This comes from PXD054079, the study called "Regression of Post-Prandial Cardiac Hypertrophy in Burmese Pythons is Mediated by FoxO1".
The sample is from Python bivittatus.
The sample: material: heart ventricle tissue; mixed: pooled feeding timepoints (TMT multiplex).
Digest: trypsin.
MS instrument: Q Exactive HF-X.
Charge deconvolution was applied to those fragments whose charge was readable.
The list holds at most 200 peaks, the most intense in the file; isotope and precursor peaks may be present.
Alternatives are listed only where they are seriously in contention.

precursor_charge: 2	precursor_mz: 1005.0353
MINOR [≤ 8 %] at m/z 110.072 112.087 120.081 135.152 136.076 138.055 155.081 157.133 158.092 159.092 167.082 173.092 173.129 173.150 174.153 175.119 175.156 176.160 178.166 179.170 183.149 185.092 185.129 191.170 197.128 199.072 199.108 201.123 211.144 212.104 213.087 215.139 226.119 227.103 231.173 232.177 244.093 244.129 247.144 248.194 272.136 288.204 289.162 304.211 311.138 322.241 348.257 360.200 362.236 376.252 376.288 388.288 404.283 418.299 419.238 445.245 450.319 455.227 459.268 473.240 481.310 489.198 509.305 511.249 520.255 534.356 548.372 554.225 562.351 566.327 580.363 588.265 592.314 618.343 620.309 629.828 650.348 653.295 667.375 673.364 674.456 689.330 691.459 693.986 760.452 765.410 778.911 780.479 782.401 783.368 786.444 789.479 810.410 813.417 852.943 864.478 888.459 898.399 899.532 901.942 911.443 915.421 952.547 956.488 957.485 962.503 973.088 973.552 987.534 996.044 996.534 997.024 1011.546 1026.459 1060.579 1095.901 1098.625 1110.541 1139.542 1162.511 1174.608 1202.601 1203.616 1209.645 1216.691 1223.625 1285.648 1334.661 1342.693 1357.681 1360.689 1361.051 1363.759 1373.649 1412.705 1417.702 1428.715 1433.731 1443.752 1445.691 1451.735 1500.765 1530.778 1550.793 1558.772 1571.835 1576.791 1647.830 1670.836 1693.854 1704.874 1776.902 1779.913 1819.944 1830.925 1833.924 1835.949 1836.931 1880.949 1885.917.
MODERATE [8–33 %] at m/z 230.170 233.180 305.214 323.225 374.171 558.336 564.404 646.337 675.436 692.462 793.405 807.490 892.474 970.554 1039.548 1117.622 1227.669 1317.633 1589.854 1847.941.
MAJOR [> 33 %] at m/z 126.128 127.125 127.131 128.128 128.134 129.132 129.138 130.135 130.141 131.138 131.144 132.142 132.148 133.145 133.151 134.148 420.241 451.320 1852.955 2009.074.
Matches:
#1 [TMTpro]-GFGTDEQAIIDVVANR (confidence 90%)
Chemical formula: C81[13C]7H142N22[15N]2O29; Cleavages seen: 14 of 15; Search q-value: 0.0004; Neutral mass: 2008.056 Da; Order taken from the database: Q7-A8
Fragment assignments:
ion	m/z
imm(R-NH3)	112.087
imm(F)	120.081
reporter ion	126.128
reporter ion	127.125
reporter ion	127.131
reporter ion	128.128
reporter ion	128.134
reporter ion	129.132
reporter ion	129.138
reporter ion	130.135
reporter ion	130.141
reporter ion	131.138
reporter ion	131.144
reporter ion	132.142
reporter ion	132.148
reporter ion	133.145
reporter ion	133.151
reporter ion	134.148
reporter ion	135.152
y(1)-NH3	158.092
y(1)	175.119
y(2)-NH3	272.136
y(2)	289.162
intact tag	305.214
y(3)	360.200
b(1)	362.236
y(4)	459.268
a(2)	481.310
b(2)	509.305
y(5)	558.336
b(3)	566.327
b(4)	667.375
y(6)	673.364
b(5)	782.401
y(7)	786.444
y(8)	899.532
b(6)	911.443
y(10)	1098.625
b(8)	1110.541
b(9)	1223.625
y(11)	1227.669
y(12)	1342.693
b(11)-H2O	1433.731
y(13)	1443.752
b(11)	1451.735
y(14)	1500.765
b(12)	1550.793
y(15)	1647.830
precursor	2009.074